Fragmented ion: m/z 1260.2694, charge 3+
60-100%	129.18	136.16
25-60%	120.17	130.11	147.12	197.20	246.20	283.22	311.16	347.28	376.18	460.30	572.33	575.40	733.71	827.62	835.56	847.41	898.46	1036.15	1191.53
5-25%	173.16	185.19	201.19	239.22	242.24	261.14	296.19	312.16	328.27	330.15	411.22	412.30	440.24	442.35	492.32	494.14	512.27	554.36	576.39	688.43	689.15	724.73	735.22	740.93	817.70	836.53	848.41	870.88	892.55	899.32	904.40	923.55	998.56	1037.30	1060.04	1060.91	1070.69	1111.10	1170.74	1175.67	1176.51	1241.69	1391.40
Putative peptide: KINTDC[Carbamidomethyl]DKTDGFVITHGTDTMEETAYFLDLTVK
ID confidence: 99%
Modifications: carbamidomethylation on C6 | Matched intensity: 56% | Backbone bonds with an ion: 21 of 32 | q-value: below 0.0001 | Source protein: L-asparaginase 2 (ansB, P00805) | Location: 94-126 | Residues whose order the peaks leave open: K1-I2, N3-D5, C6-D7, K8-D10, G11-I14, G17-D19
Ions assigned:
* 120.17 = F immonium
* 129.18 = y1-18
* 136.16 = Y immonium
* 147.12 = y1
* 242.24 = b2
* 246.20 = y2
* 328.27 = a3
* 347.28 = y3
* 440.24 = b4-17
* 442.35 = y4-18
* 460.30 = y4
* 554.36 = b5-18
* 572.33 = b5
* 575.40 = y5
* 688.43 = y6
* 724.73 = y19^3
* 740.93 = b20^3
* 827.62 = b22^3
* 835.56 = y7
* 836.53 = y7 isotope
* 847.41 = b7
* 848.41 = b7 isotope
* 904.40 = b24^3
* 923.55 = b16^2
* 998.56 = y8
* 1036.15 = y18^2
* 1060.04 = b19^2
* 1170.74 = y10
* 1176.51 = b21^2
* 1191.53 = b10
* 1391.40 = b25^2

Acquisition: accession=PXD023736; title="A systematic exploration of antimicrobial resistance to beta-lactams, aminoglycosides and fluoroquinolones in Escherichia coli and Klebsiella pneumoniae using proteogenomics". This one is from Escherichia coli. Experimental condition: material: cell pellet; medium: Mueller-Hinton II broth; time: overnight culture. Protein digestion was performed with trypsin. MS2 spectra: HCD, acquired on Orbitrap Fusion Lumos. Fragment masses are of low resolution, good to about 0.5 m/z.